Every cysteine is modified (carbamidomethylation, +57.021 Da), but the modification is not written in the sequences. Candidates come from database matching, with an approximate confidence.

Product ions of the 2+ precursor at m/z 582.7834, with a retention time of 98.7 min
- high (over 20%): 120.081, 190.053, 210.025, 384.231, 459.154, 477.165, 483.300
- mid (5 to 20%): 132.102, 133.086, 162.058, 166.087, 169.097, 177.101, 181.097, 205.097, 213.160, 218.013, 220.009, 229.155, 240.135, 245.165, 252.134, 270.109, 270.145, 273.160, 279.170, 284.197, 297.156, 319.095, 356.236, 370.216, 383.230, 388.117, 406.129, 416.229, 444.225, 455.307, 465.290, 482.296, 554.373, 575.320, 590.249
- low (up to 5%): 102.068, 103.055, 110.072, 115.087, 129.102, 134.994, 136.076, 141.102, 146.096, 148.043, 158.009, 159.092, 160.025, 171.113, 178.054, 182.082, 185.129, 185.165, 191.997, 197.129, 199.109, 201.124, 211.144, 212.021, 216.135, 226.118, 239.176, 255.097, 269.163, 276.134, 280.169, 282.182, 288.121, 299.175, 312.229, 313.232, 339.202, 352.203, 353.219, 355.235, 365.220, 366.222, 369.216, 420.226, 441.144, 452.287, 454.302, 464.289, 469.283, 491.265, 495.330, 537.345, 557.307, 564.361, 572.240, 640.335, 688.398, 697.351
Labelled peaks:
- y1+, 132.102
- y2+, 279.170
- y6+, 575.320
- y7+, 688.398
- b1+, 190.053
- b2+, 319.095
- b3+, 406.129
- b4+, 477.165
- b5+, 590.249
- b2-CH4SO+, 255.097
- b3-H2O+, 388.117
- b4-H2O+, 459.154
- b5-H2O+, 572.240
- a1+, 162.058
- int PAA, 240.135
- int ESA-H2O, 270.109
- int AGF, 276.134
- int ALP, 282.182
- int ESA, 288.121
- int PAAG, 297.156
- int ALPA, 353.219
- int SALP, 369.216
- int PAAGF, 444.225
- imm. F, 120.081
Top hit: [Acetyl]-M[Oxidation]ESALPAAGFL - 99%
Theoretical neutral mass: 1163.5533 Da | Precursor error: -0.9 ppm | Measured neutral mass: 1163.552 Da | Order not shown by the fragments: P6-G9

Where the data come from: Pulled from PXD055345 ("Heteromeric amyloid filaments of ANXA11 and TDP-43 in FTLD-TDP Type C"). The sample was prepared from Homo sapiens. The digestion used chymotrypsin. Fragmentation was carried out by HCD, with Q Exactive Plus as the instrument.